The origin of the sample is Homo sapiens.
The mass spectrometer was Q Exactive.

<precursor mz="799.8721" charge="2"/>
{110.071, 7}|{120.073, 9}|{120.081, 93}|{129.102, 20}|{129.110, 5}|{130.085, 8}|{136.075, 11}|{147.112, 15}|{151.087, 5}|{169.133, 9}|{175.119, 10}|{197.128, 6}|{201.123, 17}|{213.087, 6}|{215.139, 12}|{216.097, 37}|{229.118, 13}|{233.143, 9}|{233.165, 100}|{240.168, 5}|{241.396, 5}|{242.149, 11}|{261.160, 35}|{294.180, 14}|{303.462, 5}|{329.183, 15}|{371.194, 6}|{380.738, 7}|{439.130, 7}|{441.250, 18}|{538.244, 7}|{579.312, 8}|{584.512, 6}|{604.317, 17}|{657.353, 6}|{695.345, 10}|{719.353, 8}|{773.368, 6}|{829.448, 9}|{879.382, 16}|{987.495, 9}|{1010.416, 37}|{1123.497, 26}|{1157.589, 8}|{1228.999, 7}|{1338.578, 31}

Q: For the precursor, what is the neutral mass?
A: Multiplying (m/z − 1.00728) by 2 gives a neutral mass of 1597.730 Da.

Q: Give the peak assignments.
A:
| m/z | ion |
|---|---|
| 120.081 | imm F |
| 129.102 | y1-H2O |
| 130.085 | y1-NH3 |
| 136.075 | imm Y |
| 147.112 | y1 |
| 201.123 | int. IS |
| 216.097 | int. SQ |
| 233.165 | a2 |
| 242.149 | int. QL |
| 261.160 | b2 |
| 294.180 | y2 |
| 329.183 | int. ISQ |
| 439.130 | int. C[Carbamidomethyl]DY |
| 441.250 | y3 |
| 604.317 | y4 |
| 719.353 | y5 |
| 879.382 | y6 |
| 1010.416 | y7 |
| 1123.497 | y8 |
| 1338.578 | y10 |

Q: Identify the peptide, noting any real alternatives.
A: FISQLMC[Carbamidomethyl]DYFFK
Assignment confidence: 99%